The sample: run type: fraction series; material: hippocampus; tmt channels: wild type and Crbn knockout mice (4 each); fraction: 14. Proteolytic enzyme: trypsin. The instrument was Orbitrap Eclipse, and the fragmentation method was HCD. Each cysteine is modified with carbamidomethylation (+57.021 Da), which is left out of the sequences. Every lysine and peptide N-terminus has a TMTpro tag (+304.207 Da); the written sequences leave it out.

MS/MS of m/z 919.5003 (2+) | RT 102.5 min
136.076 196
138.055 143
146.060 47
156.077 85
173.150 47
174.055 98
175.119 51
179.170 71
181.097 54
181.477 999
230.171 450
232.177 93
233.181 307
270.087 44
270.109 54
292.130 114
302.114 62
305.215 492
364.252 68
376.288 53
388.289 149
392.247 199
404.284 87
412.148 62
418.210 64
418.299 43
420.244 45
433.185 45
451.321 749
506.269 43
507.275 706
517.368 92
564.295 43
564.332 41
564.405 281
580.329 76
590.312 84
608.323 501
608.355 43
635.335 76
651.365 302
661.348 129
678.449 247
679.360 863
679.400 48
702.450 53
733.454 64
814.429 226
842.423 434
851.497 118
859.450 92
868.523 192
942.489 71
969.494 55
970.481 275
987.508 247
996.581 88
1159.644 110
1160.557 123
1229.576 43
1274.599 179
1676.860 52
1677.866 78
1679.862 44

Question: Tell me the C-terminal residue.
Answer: Lysine, symbol K.

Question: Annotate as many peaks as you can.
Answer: imm. Y at 136.08; int. YQ at 292.13; whole tag at 305.22; a1 at 364.25; b1 at 392.25; int. W[Trp->Kynurenin]NL at 418.21; int. QW[Trp->Kynurenin]N at 433.19; y1 at 451.32; b2 at 507.28; y2 at 564.41; y6²⁺ at 580.33; b3-H2O at 590.31; b3 at 608.32; a4 at 651.37; b4-H2O at 661.35; y3 at 678.45; b4 at 679.36; a5 at 814.43; b5 at 842.42; y4-NH3 at 851.50; y4 at 868.52; a6 at 942.49; b6 at 970.48; y5 at 996.58; y6 at 1159.64; b7 at 1160.56; b8 at 1274.60

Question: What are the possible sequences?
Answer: SDTAYQW[Trp->Kynurenin]NLK, good

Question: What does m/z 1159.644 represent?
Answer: The ion at m/z 1159.644 is y6, corresponding to the last 6 residues (YQWNLK), charge 1+.

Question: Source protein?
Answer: Oligodendrocyte-myelin glycoprotein (OMG, P23515, Homo sapiens), residues 117 to 126 (other genes whose proteins hold it: 1).

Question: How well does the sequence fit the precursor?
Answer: -0.4 ppm, based on a calculated m/z of 919.5006.